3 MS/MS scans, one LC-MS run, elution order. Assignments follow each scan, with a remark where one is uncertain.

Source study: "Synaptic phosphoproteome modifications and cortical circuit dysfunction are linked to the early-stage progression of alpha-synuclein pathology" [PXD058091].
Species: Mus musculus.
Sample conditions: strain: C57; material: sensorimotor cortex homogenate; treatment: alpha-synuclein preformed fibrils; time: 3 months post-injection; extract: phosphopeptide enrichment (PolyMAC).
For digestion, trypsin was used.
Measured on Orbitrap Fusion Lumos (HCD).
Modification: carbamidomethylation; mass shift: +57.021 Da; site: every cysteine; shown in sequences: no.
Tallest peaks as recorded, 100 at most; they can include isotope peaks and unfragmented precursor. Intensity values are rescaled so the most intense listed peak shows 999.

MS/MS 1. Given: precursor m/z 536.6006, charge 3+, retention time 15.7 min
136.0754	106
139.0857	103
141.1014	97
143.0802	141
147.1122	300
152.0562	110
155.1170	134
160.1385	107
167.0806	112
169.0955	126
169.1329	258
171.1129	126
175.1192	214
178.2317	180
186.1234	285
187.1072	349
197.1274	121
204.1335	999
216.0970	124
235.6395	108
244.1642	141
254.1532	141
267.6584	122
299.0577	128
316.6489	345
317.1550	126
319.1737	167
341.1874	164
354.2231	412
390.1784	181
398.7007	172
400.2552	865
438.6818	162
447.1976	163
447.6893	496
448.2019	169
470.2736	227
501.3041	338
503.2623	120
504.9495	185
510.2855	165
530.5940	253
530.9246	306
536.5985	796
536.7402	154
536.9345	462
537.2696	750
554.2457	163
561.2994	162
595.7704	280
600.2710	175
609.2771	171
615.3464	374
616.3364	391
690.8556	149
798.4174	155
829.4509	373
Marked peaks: none
First choice: not identified
Observed mass: 1606.780 Da

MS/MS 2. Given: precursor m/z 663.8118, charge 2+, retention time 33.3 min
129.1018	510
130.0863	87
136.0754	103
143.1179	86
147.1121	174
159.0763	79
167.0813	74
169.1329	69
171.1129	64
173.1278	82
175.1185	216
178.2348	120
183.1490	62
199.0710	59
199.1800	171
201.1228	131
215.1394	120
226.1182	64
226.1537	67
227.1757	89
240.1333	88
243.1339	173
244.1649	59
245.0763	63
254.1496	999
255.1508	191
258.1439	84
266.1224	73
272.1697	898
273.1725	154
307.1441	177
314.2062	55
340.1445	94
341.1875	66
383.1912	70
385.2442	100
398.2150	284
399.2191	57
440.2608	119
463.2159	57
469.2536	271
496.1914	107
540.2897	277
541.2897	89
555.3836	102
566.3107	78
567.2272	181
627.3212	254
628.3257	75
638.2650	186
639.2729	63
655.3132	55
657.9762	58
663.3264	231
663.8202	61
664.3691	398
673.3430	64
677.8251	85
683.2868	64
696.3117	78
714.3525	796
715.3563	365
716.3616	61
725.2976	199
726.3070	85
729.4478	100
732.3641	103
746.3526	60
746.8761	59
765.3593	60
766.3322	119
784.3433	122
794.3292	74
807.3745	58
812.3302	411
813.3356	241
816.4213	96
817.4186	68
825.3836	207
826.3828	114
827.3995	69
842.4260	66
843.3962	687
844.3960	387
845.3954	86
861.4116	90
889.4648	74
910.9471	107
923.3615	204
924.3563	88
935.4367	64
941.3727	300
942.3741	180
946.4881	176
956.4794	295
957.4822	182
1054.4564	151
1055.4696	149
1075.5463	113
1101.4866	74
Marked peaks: none
First choice: unassigned
Observed mass: 1325.609 Da

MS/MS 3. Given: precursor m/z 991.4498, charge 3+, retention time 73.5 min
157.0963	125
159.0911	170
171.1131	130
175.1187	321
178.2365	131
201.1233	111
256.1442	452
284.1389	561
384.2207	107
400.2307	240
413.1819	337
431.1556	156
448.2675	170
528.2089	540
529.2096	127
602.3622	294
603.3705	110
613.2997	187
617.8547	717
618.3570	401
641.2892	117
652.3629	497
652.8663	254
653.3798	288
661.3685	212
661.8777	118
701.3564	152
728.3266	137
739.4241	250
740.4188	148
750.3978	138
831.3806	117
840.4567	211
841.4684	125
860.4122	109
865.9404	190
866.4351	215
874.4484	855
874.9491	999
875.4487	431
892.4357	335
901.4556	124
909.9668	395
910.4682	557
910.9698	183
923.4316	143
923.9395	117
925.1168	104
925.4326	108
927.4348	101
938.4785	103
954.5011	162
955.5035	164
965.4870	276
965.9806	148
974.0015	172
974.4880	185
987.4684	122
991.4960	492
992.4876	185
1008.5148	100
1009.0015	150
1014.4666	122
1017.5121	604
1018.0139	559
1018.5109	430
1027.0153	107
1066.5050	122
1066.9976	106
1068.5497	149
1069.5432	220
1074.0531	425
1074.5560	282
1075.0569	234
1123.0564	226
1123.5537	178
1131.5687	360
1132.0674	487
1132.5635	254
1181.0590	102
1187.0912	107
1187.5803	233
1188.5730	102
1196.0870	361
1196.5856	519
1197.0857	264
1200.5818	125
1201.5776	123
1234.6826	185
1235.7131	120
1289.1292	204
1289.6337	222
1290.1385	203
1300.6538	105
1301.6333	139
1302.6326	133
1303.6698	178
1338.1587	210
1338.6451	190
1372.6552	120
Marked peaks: none
First choice: unassigned
Observed mass: 2971.328 Da